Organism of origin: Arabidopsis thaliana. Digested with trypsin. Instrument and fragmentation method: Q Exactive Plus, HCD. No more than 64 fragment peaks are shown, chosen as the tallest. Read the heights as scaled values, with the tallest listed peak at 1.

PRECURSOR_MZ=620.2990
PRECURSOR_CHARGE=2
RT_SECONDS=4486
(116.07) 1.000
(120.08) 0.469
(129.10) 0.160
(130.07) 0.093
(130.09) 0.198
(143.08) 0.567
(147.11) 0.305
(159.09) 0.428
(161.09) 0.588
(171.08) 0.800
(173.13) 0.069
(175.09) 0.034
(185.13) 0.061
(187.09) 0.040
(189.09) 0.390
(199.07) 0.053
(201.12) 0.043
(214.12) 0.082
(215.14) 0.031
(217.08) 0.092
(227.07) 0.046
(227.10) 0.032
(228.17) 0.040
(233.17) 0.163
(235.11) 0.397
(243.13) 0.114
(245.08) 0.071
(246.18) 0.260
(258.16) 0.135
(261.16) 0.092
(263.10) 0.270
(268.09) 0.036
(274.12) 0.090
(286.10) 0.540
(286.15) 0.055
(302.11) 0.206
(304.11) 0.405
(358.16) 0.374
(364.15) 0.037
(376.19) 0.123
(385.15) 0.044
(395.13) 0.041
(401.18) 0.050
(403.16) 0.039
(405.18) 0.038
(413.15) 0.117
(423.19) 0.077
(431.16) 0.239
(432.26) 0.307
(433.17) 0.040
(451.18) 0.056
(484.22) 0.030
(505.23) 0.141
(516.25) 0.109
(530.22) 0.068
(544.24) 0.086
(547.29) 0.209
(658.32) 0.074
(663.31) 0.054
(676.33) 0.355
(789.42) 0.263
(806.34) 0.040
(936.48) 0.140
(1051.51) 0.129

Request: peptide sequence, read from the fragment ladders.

Precursor m/z = 620.2990, charge = 2+, neutral mass = 1238.583 Da.

y ladder, starting at 19.018 for water plus a proton, read from the C-terminus:
y1 147.11: +128.09 = K
y2 246.18: +99.07 = V
y3 432.26: +186.08 = W
y4 547.29: +115.03 = D
y5 676.33: +129.04 = E
y6 789.42: +113.09 = L/I
y7 936.48: +147.06 = F
y8 1051.51: +115.03 = D
Subtracting the last y ion from MH+: 188.08 = a gap (could be G + M, or S + T, in either order)

We read the b series from the N-terminus, starting from a proton (1.007):
b2 189.09: +188.08 = a gap (could be S + T, in either order)
b3 304.11: +115.02 = D
b4 451.18: +147.07 = F

These steps get as far as <188.08>DFLEDWVK, leaving the gaps open. L is written for L/I.

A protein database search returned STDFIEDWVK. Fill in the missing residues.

188.08 = ST (calculated 188.080)
The peptide's calculated mass is 1238.582 Da.

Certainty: 0.99
Explained peaks: 147.11 [y1+], 246.18 [y2+], 432.26 [y3+], 547.29 [y4+], 676.33 [y5+], 789.42 [y6+], 936.48 [y7+], 1051.51 [y8+], 189.09 [b2+], 304.11 [b3+], 451.18 [b4+], 129.10 [y1-H2O+], 130.09 [y1-NH3+], 228.17 [y2-H2O+], 658.32 [y5-H2O+], 171.08 [b2-H2O+], 286.10 [b3-H2O+], 433.17 [b4-H2O+], 161.09 [a2+], 423.19 [a4+], 199.07 [internal TD-H2O], 215.14 [internal IE-CO], 217.08 [internal TD], 227.07 [internal ED-H2O], 233.17 [internal FI-CO], 235.11 [internal DF-CO], 243.13 [internal IE], 245.08 [internal ED], 261.16 [internal FI], 263.10 [internal DF], 274.12 [internal DW-CO], 302.11 [internal DW], 358.16 [internal IED], 364.15 [internal TDF], 376.19 [internal DFI], 413.15 [internal EDW-H2O], 431.16 [internal EDW], 505.23 [internal DFIE], 544.24 [internal IEDW], 120.08 [immonium F], 159.09 [immonium W]